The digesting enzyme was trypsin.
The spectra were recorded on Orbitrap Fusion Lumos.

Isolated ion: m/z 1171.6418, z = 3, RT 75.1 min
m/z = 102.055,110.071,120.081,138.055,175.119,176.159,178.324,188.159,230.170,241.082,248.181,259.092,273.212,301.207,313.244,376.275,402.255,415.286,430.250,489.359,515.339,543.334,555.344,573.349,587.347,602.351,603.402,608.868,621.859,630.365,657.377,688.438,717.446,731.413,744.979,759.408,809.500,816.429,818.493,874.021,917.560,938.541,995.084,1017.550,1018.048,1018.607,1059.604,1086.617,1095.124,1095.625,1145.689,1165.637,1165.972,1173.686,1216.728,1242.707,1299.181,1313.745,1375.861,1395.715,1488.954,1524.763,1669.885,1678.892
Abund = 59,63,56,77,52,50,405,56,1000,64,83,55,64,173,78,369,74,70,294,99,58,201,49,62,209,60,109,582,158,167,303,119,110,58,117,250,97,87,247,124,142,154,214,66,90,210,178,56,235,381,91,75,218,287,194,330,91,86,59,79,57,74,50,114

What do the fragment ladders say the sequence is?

With a charge of 3+, the precursor at m/z 1171.6418 amounts to 3511.904 Da as a neutral molecule.

The y ions, taken from the C-terminus, build up from water plus a proton (19.018):
y1 376.275: +357.257 = K(+229.16)
y2 489.359: +113.084 = L/I
y3 603.402: +114.043 = N
y4 717.446: +114.044 = N
y5 818.493: +101.047 = T
y6 917.560: +99.067 = V
y7 1018.607: +101.047 = T
y8 1375.861: +357.254 = K(+229.16)
y9 1488.954: +113.093 = L/I
Between the last y ion and the whole peptide (MH+): 2023.96 = residues not identified by this step

b ions: N-terminus first, starting mass one proton (1.007):
b1 301.207: +300.200 = A with the terminal +229.16
b2 430.250: +129.043 = E
b3 543.334: +113.084 = L/I
b4 630.365: +87.031 = S
b5 759.408: +129.043 = E
b6 816.429: +57.021 = G
b7 1173.686: +357.257 = K(+229.16)
b? 1395.715: +222.029 = residues not identified by this step
b? 1524.763: +129.048 = E

Across the two ladders, b 1524.763 to the complement of y 1488.954: 500.20 = residues not identified by this step

These steps get as far as [TMT6plex]-AELSEGK[TMT6plex][222.029 Da]E[500.20 Da]LK[TMT6plex]TVTNNLK[TMT6plex], leaving the gaps open. I and L are not distinguished.

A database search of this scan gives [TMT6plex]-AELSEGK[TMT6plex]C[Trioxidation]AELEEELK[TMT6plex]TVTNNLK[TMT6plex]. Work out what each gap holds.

222.029 = C[Trioxidation]A (calculated 222.031)
500.20 = LEEE (calculated 500.212)
The whole peptide comes to 3511.910 Da, against 3511.904 measured.

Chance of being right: 0.90
Matched peaks:
102.055	immonium E
230.170	cleaved tag
241.082	int(EE-H2O)
259.092	int(EE)
273.212	a1
301.207	b1
376.275	y1
402.255	a2
415.286	int(GK[TMT6plex])
430.250	b2
489.359	y2
515.339	a3
543.334	b3
587.347	b7++
603.402	y3
630.365	b4
688.438	y8++
717.446	y4
731.413	a5
744.979	y9++
759.408	b5
809.500	y10++
816.429	b6
818.493	y5
874.021	y11++
917.560	y6
938.541	y12++
995.084	y13++
1018.607	y7
1059.604	y14++
1086.617	y15-NH3++
1095.124	y15++
1095.625	y15++ isotope
1145.689	a7
1165.637	precursor-H2O+++
1165.972	precursor-NH3+++
1173.686	b7
1375.861	y8
1395.715	b9
1488.954	y9
1524.763	b10